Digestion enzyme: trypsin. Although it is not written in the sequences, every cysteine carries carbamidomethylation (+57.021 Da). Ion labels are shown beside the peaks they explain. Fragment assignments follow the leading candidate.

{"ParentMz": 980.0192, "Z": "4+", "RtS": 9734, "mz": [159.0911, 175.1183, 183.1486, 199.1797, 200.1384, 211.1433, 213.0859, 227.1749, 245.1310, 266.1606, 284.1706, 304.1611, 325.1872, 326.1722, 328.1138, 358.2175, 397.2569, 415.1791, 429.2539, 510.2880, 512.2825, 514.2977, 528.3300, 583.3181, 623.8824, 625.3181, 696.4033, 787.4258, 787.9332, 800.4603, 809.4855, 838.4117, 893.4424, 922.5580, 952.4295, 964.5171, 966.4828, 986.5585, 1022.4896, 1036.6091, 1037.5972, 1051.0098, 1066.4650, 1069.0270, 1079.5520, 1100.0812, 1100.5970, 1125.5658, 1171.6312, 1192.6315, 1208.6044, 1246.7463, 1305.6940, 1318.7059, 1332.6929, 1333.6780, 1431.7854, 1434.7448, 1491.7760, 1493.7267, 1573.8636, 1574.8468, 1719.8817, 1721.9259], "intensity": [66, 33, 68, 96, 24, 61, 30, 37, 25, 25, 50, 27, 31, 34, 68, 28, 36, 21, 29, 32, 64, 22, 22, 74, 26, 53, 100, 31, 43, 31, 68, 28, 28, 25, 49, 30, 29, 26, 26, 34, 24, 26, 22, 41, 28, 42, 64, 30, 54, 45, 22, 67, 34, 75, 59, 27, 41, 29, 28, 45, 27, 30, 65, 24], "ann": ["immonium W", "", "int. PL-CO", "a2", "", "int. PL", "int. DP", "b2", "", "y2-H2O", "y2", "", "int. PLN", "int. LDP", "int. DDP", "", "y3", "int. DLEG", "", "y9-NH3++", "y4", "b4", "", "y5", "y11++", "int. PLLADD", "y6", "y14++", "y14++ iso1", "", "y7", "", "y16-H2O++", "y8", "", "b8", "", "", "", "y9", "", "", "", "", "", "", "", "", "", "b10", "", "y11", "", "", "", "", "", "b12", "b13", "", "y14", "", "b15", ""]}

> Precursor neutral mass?
Result 3916.048 Da; calc: (m/z − 1.00728) × 4.

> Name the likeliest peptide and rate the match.
#1 LIWTIAEHIDLEGLDPLLADDPDDPLNIIIAN[Deamidated]IHK, confident

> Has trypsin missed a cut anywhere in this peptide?
No missed cleavages.